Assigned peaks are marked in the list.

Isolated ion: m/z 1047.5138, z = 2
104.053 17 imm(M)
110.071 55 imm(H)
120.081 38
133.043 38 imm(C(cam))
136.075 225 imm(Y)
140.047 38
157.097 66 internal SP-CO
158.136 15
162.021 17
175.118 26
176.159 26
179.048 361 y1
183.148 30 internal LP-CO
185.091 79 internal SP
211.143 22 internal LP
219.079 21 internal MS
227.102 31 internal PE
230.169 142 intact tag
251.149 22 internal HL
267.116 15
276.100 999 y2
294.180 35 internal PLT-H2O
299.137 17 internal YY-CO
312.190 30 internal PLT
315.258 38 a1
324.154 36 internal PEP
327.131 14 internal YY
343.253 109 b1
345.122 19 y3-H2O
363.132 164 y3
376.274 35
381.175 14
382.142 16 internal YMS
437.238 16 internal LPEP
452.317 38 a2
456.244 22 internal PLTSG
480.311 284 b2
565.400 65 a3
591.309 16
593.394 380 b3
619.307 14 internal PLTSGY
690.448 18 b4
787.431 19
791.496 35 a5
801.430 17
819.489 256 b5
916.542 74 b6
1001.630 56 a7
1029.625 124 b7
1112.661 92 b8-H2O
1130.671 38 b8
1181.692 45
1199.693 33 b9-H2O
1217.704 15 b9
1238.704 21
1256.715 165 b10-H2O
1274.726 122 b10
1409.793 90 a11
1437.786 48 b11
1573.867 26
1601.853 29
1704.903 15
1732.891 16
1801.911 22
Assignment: [TMT6plex]-LHLPEPLTSGYYMSPC[Carbamidomethyl]
Assignment confidence: 0.99
Alternative assignments: none
PTMs: a TMT 6/10/11-plex tag on the N-terminus and carbamidomethylation on C16
Theoretical neutral mass: 2093.0165 Da
Precursor error: -1.6 ppm
Explained intensity: 91%
Protein match: Aldehyde dehydrogenase domain-containing protein (NEMVEDRAFT_v1g192075, A7SPJ4)
Taxon: Nematostella vectensis
Neutral mass: 2093.013 Da
Stretches of unproven order: Y12-M13

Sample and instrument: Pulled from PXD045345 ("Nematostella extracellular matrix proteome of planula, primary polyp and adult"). Organism(s): Nematostella vectensis. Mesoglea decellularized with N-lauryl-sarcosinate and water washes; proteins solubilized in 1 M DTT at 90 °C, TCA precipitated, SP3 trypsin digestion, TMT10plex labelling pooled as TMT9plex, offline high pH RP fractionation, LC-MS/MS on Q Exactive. The sample: material: decellularized mesoglea (extracellular matrix). Digestion protease: trypsin. Instrument of acquisition: Q Exactive.